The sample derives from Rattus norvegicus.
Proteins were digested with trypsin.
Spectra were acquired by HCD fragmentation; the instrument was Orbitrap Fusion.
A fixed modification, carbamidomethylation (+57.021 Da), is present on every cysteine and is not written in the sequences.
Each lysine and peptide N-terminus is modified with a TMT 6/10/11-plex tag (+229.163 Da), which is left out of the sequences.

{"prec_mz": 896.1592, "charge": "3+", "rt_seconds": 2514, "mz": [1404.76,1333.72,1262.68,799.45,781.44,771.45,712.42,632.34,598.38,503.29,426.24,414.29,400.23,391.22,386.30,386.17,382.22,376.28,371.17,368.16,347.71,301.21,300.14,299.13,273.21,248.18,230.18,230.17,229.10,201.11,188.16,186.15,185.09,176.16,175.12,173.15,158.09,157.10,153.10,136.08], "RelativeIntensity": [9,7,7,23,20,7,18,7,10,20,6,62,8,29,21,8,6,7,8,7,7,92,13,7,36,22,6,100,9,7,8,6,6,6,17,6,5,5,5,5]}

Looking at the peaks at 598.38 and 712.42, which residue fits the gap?
The interval measures 114.04 and matches asparagine (N), residue mass 114.04.

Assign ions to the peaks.
- y1, 175.12
- y5, 503.29
- y6, 632.34
- y10, 1262.68
- y11, 1333.72
- y12, 1404.76
- b1, 301.21
- b2, 414.29
- b4, 598.38
- b5, 712.42
- b6, 799.45
- y1-NH3, 158.09
- b6-H2O, 781.44
- a1, 273.21
- a2, 386.30
- a6, 771.45
- internal PS-CO, 157.10
- internal PS, 185.09
- internal PM-CO, 201.11
- internal PM, 229.10
- internal PSN, 299.13
- internal PMA, 300.14
- internal PMAA, 371.17
- internal PSNS, 386.17
- whole tag, 230.17

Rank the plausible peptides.
ALPSNSPMAALAASGKEEGLSAR
Match probability: 99%
Other contenders: nothing close

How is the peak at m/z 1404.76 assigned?
Identity of m/z 1404.76: y12 - the last 12 residues (AASGKEEGLSAR), charge 1+.